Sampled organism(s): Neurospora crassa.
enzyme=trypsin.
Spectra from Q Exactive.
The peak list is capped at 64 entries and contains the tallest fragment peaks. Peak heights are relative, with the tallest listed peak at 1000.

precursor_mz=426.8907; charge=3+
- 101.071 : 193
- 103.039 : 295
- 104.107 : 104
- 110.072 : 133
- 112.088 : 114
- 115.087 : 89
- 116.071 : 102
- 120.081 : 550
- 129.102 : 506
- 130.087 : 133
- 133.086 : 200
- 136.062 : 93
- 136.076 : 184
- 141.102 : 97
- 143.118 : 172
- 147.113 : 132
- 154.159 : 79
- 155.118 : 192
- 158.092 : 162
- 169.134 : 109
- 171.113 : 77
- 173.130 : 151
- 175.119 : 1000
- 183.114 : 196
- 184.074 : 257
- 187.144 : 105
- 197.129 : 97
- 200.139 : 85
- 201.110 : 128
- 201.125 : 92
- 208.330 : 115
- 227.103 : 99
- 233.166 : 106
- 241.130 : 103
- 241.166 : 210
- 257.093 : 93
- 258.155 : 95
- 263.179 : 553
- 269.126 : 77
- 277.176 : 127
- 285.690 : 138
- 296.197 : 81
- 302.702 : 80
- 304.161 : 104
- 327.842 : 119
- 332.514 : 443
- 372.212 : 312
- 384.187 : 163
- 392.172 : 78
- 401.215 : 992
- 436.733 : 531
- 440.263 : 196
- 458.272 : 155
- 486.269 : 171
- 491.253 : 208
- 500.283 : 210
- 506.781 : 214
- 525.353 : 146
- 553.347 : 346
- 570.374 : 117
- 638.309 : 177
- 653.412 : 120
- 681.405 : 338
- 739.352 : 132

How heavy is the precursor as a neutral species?
1277.650 Da, found by subtracting 1.00728 from the m/z and multiplying the difference by 3.

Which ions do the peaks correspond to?
ion	m/z
y1 +R	175.119
y2 +E	304.161
y3 +P	401.215
y3++	201.110
y4 +V	500.283
b2 +TR	258.155
y1-NH3	158.092
y3-NH3	384.187
b2-NH3	241.130
b4-H3PO4	440.263
b5-H3PO4	553.347
b5-H3PO4++	277.176
b6-H3PO4	681.405
imm Q	101.071
imm R-NH3	112.088

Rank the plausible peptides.
TRLS(ph)LQVPER, 99%

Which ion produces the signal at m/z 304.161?
m/z 304.161 is due to y2, that is, the last 2 residues (ER), charge 1+.

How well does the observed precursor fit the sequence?
m/z (calc) = 426.8904; error = +0.8 ppm.

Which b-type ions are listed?
b2.